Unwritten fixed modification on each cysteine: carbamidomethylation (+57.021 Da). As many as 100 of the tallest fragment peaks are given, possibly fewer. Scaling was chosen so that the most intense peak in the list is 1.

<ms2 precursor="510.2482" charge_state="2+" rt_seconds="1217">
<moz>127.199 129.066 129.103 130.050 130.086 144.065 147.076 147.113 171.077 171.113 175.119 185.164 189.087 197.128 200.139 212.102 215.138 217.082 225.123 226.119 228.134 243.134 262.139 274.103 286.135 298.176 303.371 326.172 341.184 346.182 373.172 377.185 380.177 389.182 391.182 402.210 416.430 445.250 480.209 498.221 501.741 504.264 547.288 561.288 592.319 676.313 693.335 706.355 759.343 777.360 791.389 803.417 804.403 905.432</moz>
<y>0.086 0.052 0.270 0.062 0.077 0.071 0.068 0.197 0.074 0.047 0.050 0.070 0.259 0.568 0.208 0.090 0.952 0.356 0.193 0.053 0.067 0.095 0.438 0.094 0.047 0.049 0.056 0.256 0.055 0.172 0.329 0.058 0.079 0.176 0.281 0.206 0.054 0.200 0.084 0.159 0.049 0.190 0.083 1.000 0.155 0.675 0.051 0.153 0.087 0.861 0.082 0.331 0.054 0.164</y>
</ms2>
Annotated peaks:
- 147.113: y1
- 262.139: y2
- 391.182: y3
- 504.264: y4
- 561.288: y5
- 676.313: y6
- 777.360: y7
- 389.182: y7++
- 243.134: b2
- 129.103: y1-H2O
- 130.086: y1-NH3
- 373.172: y3-H2O
- 759.343: y7-H2O
- 380.177: y7-H2O++
- 225.123: b2-H2O
- 326.172: b3-H2O
- 498.221: b5-H2O
- 215.138: a2
- 171.113: GL internal
- 189.087: TD-CO internal
- 217.082: TD internal
- 274.103: TDG internal
Peptide candidates:
1) ELTDGLEDK [confident, 99%]
Mods: none; Calculated mass: 1018.4819 Da; Precursor error: -0.0 ppm; Matched intensity: 66%; Precursor neutral mass: 1018.482 Da

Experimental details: Enzyme: trypsin. Note that fragmentation was by HCD.